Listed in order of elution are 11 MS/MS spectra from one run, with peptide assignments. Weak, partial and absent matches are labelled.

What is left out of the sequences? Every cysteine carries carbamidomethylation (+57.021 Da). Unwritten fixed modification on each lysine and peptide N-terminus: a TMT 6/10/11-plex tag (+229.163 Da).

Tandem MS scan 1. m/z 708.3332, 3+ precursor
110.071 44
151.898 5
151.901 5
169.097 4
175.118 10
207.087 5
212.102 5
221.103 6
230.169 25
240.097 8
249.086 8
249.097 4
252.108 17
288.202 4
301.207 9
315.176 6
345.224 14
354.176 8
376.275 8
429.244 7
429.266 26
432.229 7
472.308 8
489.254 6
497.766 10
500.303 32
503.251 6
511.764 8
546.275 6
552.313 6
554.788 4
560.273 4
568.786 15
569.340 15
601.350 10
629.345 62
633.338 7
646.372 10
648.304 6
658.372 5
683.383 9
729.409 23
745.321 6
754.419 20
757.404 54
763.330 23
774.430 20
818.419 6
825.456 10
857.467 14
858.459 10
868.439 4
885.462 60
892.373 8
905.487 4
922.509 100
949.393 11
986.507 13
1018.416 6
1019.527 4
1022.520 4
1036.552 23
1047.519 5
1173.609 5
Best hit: SDSEDEGSTQEAD[Dehydrated]GQK
Assignment confidence: 40%
Also possible: another sequence or form (prob. 60%)
Neutral mass: 2121.978 Da
Peaks accounted for:
376.28 → y1
658.37 → y4
729.41 → y5
858.46 → y6
986.51 → y7
432.23 → b2
648.30 → b4
763.33 → b5
892.37 → b6
949.39 → b7
745.32 → b5-H2O
1018.42 → b8-H2O
230.17 → tag ion

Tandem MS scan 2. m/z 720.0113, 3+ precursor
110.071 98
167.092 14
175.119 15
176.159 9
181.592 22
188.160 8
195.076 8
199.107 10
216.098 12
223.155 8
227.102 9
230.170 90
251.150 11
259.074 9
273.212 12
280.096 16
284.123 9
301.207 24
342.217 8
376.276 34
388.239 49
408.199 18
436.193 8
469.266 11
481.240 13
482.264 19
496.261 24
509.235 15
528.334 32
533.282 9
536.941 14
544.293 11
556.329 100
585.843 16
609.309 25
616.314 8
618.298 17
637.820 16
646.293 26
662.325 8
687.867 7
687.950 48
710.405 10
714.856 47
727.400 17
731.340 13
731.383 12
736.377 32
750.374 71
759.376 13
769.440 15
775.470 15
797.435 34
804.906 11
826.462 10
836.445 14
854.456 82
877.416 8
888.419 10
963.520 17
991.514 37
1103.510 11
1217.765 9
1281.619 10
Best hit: ASPAPGSGHPEGPGAHLEM[Oxidation]N
Assignment confidence: 99%
Also possible: none in contention
PTMs: oxidation on M19
Calculated monoisotopic mass: 2157.0112 Da
Neutral mass: 2157.012 Da
Residues the ladder does not order: P3-A4, P5-G6, P10-E11, P13-G14, H16-E18, M19-N20
Peaks accounted for:
280.10 → y2
301.21 → b1
388.24 → b2
556.33 → b4
710.41 → b6
797.44 → b7
854.46 → b8
991.51 → b9
496.26 → b9 2+
609.31 → b11 2+
637.82 → b12 2+
714.86 → b14 2+
750.37 → b15 2+
216.10 → y2-CH4SO
877.42 → y9-CH4SO
1103.51 → y11-CH4SO
836.45 → b8-H2O
273.21 → a1
528.33 → a4
769.44 → a7
826.46 → a8
963.52 → a9
199.11 → int. PE-CO
223.16 → int. HL-CO
227.10 → int. PE
251.15 → int. HL
284.12 → int. PEG
436.19 → int. PGSGH
509.24 → int. PEGPGA
110.07 → imm H
230.17 → tag ion

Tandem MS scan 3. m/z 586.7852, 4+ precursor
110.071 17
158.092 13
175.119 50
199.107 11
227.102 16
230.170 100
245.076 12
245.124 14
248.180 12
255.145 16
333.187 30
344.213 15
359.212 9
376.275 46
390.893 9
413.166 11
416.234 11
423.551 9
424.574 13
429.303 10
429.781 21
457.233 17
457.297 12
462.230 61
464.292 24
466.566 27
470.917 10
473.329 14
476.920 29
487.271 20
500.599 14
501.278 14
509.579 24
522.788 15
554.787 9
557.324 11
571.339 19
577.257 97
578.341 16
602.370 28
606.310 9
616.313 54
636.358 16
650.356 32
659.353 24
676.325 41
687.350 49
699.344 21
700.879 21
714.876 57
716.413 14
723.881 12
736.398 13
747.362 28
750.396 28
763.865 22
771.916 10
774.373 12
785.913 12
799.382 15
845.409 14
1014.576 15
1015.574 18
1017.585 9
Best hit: KRDS[Phospho]GEGEEAAVDEASR
Assignment confidence: 99%
Also possible: none in contention
PTMs: phosphorylation on S4
Calculated monoisotopic mass: 2343.1109 Da
Neutral mass: 2343.112 Da
Residues the ladder does not order: K1-D3, S4-E6, A15-S16
Peaks accounted for:
175.12 → y1
333.19 → y3
462.23 → y4
577.26 → y5
676.33 → y6
747.36 → y7
429.78 → b3 2+
606.31 → b6 2+
423.55 → b7 3+
699.34 → b8 2+
466.57 → b8 3+
763.87 → b9 2+
509.58 → b9 3+
799.38 → b10 2+
158.09 → y1-NH3
245.12 → y2-NH3
464.29 → b4-H3PO4 2+
557.32 → b6-H3PO4 2+
650.36 → b8-H3PO4 2+
714.88 → b9-H3PO4 2+
750.40 → b10-H3PO4 2+
785.91 → b11-H3PO4 2+
245.08 → int. DE
230.17 → tag ion

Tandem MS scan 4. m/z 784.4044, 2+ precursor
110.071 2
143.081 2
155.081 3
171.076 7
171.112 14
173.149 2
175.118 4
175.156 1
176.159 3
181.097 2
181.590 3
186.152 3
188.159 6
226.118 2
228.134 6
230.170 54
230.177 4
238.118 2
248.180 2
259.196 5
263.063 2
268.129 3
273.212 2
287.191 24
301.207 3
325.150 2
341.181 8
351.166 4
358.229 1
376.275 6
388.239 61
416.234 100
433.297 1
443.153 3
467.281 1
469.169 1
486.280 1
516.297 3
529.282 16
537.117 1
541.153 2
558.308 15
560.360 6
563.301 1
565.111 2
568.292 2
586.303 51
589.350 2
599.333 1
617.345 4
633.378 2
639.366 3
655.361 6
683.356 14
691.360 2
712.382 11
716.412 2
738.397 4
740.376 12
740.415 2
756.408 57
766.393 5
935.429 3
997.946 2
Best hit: ADFQEDEQK
Assignment confidence: 95%
Also possible: none in contention
PTMs: only the fixed ones
Calculated monoisotopic mass: 1566.7931 Da
Neutral mass: 1566.794 Da
Residues the ladder does not order: E5-D6, E7-Q8
Peaks accounted for:
376.28 → y1
633.38 → y3
301.21 → b1
416.23 → b2
563.30 → b3
691.36 → b4
935.43 → b6
273.21 → a1
388.24 → a2
230.17 → tag ion

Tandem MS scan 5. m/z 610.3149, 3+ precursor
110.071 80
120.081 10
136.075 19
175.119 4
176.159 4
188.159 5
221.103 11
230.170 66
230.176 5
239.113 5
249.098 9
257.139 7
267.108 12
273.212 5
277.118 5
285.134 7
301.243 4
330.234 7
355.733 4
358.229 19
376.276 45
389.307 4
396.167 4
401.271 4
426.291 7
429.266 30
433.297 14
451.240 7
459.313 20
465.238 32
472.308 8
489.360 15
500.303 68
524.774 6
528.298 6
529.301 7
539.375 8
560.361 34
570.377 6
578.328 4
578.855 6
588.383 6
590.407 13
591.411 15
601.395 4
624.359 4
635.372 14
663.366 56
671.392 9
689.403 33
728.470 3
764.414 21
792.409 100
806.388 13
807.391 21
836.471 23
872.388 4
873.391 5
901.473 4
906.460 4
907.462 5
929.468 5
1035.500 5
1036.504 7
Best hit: QAAYEHFETM[Oxidation]K
Assignment confidence: 99%
Also possible: none in contention
PTMs: oxidation on M10
Calculated monoisotopic mass: 1827.9231 Da
Neutral mass: 1827.923 Da
Residues the ladder does not order: F7-E8, T9-M10
Peaks accounted for:
376.28 → y1
624.36 → y3
358.23 → b1
429.27 → b2
500.30 → b3
663.37 → b4
792.41 → b5
929.47 → b6
465.24 → b6 2+
459.31 → y2-CH4SO
560.36 → y3-CH4SO
689.40 → y4-CH4SO
836.47 → y5-CH4SO
330.23 → a1
401.27 → a2
472.31 → a3
635.37 → a4
764.41 → a5
901.47 → a6
239.11 → int. EH-CO
249.10 → int. EH-H2O
257.14 → int. HF-CO
267.11 → int. EH
277.12 → int. FE
285.13 → int. HF
110.07 → imm H
120.08 → imm F
136.08 → imm Y
230.17 → tag ion

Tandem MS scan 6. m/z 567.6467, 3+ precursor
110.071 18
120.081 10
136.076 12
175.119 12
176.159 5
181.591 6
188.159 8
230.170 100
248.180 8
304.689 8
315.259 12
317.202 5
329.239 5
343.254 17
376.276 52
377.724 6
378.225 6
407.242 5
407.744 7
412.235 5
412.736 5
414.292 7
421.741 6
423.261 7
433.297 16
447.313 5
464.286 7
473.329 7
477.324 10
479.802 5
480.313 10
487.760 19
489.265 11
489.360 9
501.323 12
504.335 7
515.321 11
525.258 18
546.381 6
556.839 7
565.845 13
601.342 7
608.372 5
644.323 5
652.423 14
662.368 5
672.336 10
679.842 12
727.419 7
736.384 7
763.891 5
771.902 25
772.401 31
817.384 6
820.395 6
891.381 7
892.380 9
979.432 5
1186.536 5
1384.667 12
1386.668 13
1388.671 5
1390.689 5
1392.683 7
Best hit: IASPEGQDYLK and a sodium ion in place of a proton (+21.982 Da), position not fixed by the fragments
Assignment confidence: 90%
Also possible: none in contention
Neutral mass: 1699.918 Da
Peaks accounted for:
376.28 → y1
489.36 → y2
652.42 → y3
487.76 → y6 2+
644.32 → y9 2+
679.84 → y10 2+
343.25 → b1
414.29 → b2
501.32 → b3
727.42 → b5
772.40 → y4-NH3
315.26 → a1
473.33 → a3
136.08 → imm Y
230.17 → tag ion

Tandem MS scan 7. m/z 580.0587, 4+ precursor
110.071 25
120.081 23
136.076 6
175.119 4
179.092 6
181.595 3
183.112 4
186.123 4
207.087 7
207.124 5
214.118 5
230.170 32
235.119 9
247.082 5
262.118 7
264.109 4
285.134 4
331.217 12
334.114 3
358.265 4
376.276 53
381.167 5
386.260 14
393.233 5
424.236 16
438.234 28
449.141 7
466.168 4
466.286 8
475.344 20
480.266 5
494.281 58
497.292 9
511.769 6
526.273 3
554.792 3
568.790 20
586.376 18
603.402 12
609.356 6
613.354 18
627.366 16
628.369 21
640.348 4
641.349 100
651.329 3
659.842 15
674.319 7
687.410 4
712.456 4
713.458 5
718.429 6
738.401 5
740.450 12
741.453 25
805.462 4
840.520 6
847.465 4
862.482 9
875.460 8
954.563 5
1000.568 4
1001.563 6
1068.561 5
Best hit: TYFPHFNLS[Dehydrated]HGSDQVK
Assignment confidence: 90%
Also possible: none in contention
PTMs: dehydration on S9
Calculated monoisotopic mass: 2316.2057 Da
Neutral mass: 2316.206 Da
Residues the ladder does not order: none
Peaks accounted for:
376.28 → y1
475.34 → y2
603.40 → y3
718.43 → y4
805.46 → y5
862.48 → y6
1068.56 → y8
331.22 → b1
494.28 → b2
641.35 → b3
738.40 → b4
875.46 → b5
438.23 → b5 2+
511.77 → b6 2+
568.79 → b7 2+
659.84 → b9 2+
358.27 → y1-H2O
586.38 → y3-NH3
526.27 → y8-NH3 2+
651.33 → b9-NH3 2+
466.29 → a2
613.35 → a3
847.47 → a5
179.09 → int. S[Dehydrated]H-CO
183.11 → int. LS[Dehydrated]
207.09 → int. S[Dehydrated]H
207.12 → int. PH-CO
235.12 → int. PH
262.12 → int. FN
264.11 → int. S[Dehydrated]HG
285.13 → int. HF
110.07 → imm H
120.08 → imm F
136.08 → imm Y
230.17 → tag ion

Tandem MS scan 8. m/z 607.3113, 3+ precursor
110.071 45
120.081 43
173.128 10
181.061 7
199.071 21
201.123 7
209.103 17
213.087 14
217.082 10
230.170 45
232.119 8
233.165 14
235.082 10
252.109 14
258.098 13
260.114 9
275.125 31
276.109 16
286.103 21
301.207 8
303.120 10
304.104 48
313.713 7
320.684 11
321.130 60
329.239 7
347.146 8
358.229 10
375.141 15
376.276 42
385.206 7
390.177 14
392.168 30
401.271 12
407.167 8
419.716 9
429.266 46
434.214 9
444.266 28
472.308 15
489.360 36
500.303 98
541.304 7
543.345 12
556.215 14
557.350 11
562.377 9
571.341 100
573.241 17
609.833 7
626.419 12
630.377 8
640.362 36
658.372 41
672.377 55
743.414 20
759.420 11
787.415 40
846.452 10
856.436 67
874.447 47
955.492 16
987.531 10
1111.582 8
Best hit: no peptide assigned
Neutral mass: 1818.912 Da

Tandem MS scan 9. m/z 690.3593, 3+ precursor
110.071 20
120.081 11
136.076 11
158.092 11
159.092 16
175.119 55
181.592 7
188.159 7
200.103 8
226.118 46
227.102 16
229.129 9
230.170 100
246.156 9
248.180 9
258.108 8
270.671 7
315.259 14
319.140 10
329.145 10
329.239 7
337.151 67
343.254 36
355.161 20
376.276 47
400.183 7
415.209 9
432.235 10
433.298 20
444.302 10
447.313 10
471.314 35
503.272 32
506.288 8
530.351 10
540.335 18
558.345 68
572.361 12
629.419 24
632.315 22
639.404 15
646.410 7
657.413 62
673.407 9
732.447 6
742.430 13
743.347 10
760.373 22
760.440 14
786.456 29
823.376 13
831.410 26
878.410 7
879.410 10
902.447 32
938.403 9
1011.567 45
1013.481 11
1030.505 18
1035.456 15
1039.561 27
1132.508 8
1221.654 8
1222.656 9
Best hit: no reliable match
Neutral mass: 2068.056 Da

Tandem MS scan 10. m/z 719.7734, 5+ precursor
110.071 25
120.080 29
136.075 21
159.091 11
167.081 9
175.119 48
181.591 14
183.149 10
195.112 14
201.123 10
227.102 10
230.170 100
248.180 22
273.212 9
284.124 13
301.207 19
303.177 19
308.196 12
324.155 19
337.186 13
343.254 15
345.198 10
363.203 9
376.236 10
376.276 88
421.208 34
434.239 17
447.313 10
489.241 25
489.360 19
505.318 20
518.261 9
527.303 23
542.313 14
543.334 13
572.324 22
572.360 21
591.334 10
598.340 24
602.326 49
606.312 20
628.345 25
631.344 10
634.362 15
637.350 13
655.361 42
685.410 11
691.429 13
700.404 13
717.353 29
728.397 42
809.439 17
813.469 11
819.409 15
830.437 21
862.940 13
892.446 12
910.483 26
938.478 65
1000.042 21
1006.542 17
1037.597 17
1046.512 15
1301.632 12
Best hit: APEAGPGEPPPEPPLPPPPPAAPSASELDLGEQR with an M+1 precursor
Assignment confidence: 90%
Also possible: none in contention
PTMs: only the fixed ones
Calculated monoisotopic mass: 3592.8252 Da
Neutral mass: 3593.831 Da (M+1 peak)
Residues the ladder does not order: P2-E3, P6-G7, P9-P18, P19-A22, P23-A25, S26-E27, G31-E32
Peaks accounted for:
175.12 → y1
303.18 → y2
489.24 → y4
602.33 → y5
717.35 → y6
830.44 → y7
1046.51 → y9
1301.63 → y12
819.41 → y16 2+
301.21 → b1
527.30 → b3
598.34 → b4
655.36 → b5
809.44 → b7
938.48 → b8
637.35 → b5-H2O
273.21 → a1
910.48 → a8
284.12 → int. PGE
308.20 → int. PPL
324.16 → int. EPP
337.19 → int. PPAA
363.20 → int. PPPA
421.21 → int. EPPP
434.24 → int. PPPAA
518.26 → int. PPPEP
631.34 → int. PPEPPL
230.17 → tag ion

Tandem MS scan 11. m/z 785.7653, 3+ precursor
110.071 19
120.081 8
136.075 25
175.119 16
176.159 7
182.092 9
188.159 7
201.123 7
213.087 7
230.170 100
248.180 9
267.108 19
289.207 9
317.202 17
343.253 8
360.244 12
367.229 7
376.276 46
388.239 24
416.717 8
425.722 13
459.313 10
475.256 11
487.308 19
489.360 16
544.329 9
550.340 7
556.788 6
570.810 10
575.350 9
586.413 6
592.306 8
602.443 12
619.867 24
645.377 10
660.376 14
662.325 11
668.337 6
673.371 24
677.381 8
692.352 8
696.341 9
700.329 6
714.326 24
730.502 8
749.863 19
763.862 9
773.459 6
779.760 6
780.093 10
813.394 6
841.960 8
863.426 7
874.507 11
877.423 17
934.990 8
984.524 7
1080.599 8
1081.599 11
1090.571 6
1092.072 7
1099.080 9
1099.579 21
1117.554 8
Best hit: no reliable match
Neutral mass: 2354.274 Da

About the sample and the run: Sample origin: Sus scrofa domesticus. The study compares lung proteomes of control pigs and pigs that breathed hydrogen sulfide, using this as a test case for MS2, SPS-MS3 and real-time-search MS3 acquisition of TMT-labelled peptides. All conditions are pooled in one TMT 11-plex, so each run holds a mix of control and H2S samples and differs only in acquisition method. Recorded for this sample: material: lung tissue; tmt mix: control and hydrogen sulfide inhalation lung samples; fraction: fraction 4. Proteins were digested with trypsin. Data were collected with HCD fragmentation on Orbitrap Fusion Lumos.